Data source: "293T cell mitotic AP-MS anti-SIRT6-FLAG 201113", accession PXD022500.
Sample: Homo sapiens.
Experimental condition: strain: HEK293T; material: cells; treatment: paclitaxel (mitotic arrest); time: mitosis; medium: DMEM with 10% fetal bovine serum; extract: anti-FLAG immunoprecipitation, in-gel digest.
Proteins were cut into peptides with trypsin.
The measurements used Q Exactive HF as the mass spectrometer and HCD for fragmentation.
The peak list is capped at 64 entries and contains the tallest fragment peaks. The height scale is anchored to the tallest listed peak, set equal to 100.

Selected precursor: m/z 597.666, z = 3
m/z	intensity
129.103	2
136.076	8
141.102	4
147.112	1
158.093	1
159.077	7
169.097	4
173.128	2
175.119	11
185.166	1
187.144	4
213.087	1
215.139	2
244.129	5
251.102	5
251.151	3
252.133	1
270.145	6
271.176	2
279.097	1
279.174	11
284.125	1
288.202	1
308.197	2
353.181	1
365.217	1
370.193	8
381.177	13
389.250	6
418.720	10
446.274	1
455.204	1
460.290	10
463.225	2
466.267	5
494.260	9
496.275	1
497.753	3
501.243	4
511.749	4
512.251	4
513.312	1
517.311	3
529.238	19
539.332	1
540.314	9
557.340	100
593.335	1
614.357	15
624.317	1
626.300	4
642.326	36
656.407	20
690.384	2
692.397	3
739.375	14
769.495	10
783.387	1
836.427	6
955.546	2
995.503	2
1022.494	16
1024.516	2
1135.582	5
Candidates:
- DYLHLPPE[Carbamidomethyl]IVPATLR [fairly confident, 90%]
Bond coverage: 12 of 14
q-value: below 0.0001
Protein: Small ribosomal subunit protein eS10 (RPS10, P46783)
Residues: 81-95
Neutral mass: 1789.976 Da
Order not shown by the fragments: D1-Y2, L3-H4
Fragment matches:
ion	m/z
imm Y	136.076
PA-CO internal	141.102
y1-NH3	158.093
PA internal	169.097
y1	175.119
TL-CO internal	187.144
TL internal	215.139
a2	251.102
LH internal	251.151
PAT-H2O internal	252.133
PAT internal	270.145
y2-NH3	271.176
b2	279.097
y5++	279.174
PE[Carbamidomethyl] internal	284.125
y2	288.202
LPP internal	308.197
b6++	370.193
PPE[Carbamidomethyl] internal	381.177
y3	389.250
b7++	418.720
y4	460.290
LPPE[Carbamidomethyl] internal	494.260
PE[Carbamidomethyl]IV internal	496.275
a4	501.243
b8++	511.749
b8++ isotope	512.251
b4	529.238
y5-H2O	539.332
y5-NH3	540.314
y5	557.340
b5-H2O	624.317
b5	642.326
y6	656.407
PPE[Carbamidomethyl]IVP internal	690.384
b6	739.375
y7	769.495
b7	836.427
y8	955.546
b8	1022.494
b9	1135.582